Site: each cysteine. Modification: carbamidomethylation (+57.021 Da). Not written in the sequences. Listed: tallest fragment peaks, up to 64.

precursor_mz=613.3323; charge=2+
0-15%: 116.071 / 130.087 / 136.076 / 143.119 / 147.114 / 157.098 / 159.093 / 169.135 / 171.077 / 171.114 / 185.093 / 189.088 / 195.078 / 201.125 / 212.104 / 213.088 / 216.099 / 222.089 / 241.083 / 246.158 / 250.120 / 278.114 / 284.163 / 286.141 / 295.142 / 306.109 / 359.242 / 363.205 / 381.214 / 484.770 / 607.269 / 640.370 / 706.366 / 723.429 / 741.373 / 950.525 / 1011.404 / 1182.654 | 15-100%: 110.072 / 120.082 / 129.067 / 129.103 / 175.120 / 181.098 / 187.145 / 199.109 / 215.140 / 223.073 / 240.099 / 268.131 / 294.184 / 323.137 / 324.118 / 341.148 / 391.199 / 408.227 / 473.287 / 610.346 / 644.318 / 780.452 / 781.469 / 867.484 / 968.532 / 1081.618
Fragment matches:
175.120 → y1
246.158 → y2
359.242 → y3
473.287 → y4
610.346 → y5
723.429 → y6
780.452 → y7
867.484 → y8
968.532 → y9
484.770 → y9++
1081.618 → y10
950.525 → y9-H2O
110.072 → imm. H
Ranking:
- (+43.01)-TITSGLHNIAR (0.90)
Chemical formula: C51H88N18O17 | Calculated mass: 1224.6575 Da | Protein: Protein transport protein Sec31A (SEC31A, O94979) | Residues: 1165-1175

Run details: Organism of origin: Homo sapiens. Ion dissociation was performed by HCD.